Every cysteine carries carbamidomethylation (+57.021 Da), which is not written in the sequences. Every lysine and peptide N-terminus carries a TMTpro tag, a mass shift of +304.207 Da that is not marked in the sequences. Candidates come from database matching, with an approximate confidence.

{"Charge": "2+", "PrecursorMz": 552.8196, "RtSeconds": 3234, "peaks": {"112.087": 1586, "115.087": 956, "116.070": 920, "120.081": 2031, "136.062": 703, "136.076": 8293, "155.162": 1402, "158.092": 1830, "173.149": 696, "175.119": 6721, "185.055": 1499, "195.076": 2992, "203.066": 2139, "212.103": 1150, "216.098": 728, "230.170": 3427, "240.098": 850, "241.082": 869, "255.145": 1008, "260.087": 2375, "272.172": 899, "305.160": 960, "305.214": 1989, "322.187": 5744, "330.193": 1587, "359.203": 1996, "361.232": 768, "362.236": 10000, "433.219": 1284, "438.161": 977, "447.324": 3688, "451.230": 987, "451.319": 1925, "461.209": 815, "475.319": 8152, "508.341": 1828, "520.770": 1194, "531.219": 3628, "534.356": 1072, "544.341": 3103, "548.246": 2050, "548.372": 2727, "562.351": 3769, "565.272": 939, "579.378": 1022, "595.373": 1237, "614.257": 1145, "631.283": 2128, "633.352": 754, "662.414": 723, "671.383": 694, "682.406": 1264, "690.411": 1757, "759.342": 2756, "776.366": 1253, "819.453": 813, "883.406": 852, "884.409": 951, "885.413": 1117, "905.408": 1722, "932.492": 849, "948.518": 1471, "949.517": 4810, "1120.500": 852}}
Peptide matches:
#1 EQALSPR 0.90
Formula: C41[13C]7H82N12[15N]2O15
Calculated monoisotopic mass: 1103.6260 Da
Precursor error: -1.2 ppm
Explained intensity: 13%
Bond coverage: 5 of 6
Measured neutral mass: 1103.625 Da
Residues the ladder does not order: Q2-A3
Annotated peaks:
* 175.119 = y1
* 359.203 = y3
* 305.214 = intact tag
* 158.092 = y1-NH3
* 112.087 = imm. R-NH3
* 255.145 = y2-NH3
* 272.172 = y2
* 633.352 = b3
* 671.383 = y6

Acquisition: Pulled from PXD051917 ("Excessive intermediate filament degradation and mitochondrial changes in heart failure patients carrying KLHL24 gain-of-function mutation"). Source species: Homo sapiens. The digest was prepared with trypsin. Which instrument and fragmentation? Orbitrap Exploris 480 and HCD.